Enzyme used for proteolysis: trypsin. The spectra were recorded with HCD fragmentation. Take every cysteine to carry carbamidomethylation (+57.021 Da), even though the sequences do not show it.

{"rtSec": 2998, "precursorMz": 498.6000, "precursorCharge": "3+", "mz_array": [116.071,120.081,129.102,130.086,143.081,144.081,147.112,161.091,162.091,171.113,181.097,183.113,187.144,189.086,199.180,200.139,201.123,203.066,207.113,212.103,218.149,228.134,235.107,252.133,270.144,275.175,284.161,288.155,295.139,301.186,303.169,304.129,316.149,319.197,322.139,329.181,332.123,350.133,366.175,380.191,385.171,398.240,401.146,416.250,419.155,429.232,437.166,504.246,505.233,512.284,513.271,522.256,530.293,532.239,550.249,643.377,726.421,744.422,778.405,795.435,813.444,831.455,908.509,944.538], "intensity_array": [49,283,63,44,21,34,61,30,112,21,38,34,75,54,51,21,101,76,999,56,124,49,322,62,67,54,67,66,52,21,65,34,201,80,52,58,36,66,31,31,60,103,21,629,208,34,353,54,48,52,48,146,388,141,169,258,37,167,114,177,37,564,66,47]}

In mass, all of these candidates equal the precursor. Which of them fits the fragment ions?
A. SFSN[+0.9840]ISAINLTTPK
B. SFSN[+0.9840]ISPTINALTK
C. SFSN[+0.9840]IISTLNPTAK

C (SFSN[+0.9840]IISTLNPTAK). Tally of matched b and y ions: 6 for A, 6 for B and 13 for C.

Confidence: 99%
Matched peaks: 120.081 = imm F, 129.102 = y1-H2O+, 130.086 = y1-NH3+, 147.112 = y1+, 161.091 = internal ST-CO, 189.086 = internal ST, 200.139 = y2-H2O+, 201.123 = y2-NH3+, 203.066 = internal SN[+0.9840], 207.113 = a2+, 212.103 = internal NP, 218.149 = y2+, 228.134 = internal LN, 235.107 = b2+, 252.133 = internal PTA-H2O, 270.144 = internal PTA, 301.186 = y3-H2O+, 304.129 = b3-H2O+, 316.149 = internal SN[+0.9840]I, 319.197 = y3+, 322.139 = b3+, 329.181 = internal TLN, 332.123 = internal FSN[+0.9840]-H2O, 350.133 = internal FSN[+0.9840], 398.240 = y4-H2O+, 416.250 = y4+, 419.155 = b4-H2O+, 429.232 = internal SN[+0.9840]II, 437.166 = b4+, 512.284 = y5-H2O+, 522.256 = a5+, 530.293 = y5+, 532.239 = b5-H2O+, 550.249 = b5+, 643.377 = y6+, 744.422 = y7+, 813.444 = y8-H2O+, 831.455 = y8+, 944.538 = y9+